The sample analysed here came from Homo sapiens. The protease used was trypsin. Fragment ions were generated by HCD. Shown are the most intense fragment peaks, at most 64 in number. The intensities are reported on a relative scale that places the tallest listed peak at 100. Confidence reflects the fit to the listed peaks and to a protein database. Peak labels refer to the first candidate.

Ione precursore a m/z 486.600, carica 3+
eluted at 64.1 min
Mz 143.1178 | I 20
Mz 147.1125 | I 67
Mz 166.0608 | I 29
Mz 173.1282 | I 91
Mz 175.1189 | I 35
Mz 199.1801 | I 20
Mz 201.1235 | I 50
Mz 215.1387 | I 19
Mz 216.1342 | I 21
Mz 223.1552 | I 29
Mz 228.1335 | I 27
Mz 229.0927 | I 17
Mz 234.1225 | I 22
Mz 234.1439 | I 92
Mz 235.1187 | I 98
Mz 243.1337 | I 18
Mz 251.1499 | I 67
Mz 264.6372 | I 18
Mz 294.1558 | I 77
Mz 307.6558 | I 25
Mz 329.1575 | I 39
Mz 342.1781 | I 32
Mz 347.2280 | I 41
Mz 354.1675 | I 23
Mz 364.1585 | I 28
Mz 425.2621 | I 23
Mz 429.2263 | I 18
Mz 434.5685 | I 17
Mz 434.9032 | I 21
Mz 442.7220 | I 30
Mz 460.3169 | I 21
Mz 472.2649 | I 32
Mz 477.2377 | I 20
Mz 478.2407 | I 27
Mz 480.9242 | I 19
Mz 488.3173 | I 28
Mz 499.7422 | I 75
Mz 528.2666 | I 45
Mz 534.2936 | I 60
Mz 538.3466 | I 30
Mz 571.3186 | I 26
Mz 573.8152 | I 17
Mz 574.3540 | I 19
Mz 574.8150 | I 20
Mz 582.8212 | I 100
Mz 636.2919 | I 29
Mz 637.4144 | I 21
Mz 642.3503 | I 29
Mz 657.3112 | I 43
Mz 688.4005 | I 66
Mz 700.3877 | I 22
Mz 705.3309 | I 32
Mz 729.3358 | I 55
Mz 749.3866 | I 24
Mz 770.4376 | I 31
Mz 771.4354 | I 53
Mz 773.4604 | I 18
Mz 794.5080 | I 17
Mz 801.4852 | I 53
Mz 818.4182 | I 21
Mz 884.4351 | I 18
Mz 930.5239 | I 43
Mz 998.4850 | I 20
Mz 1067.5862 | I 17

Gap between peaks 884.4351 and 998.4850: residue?
A residue mass of 114.0429, that of asparagine (N), matches the observed gap of 114.0499.

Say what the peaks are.
y1 +K 147.1125, y2 +S 234.1439, y3 +L 347.2280, y4 +L 460.3169, y5 +N 574.3540, y6 +N 688.4005, y7 +L 801.4852, y8 +E 930.5239, y9 +H 1067.5862, y9^2+ 534.2936, y10^2+ +P 582.8212, y11^3+ +H 434.5685, b2 +[Carbamyl]-LH 294.1558, b4 +PH 528.2666, b4^2+ 264.6372, b5 +E 657.3112, b5^2+ 329.1575, b7 +LN 884.4351, b7^2+ 442.7220, b8 +N 998.4850, b8^2+ 499.7422, y2-H2O 216.1342, y10-H2O^2+ 573.8152, y11-H2O^2+ 642.3503, precursor-NH3^3+ 480.9242, int LS-CO 173.1282, int LS 201.1235, int EL-CO 215.1387, int LN 228.1335, int NN 229.0927, int HP 235.1187, int EL 243.1337, int LNN 342.1781, int PHE 364.1585, int PHELNN 705.3309, y11^3+ M+1 434.9032

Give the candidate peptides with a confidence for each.
[Carbamyl]-LHPHELNNLLSK (confidence 99%)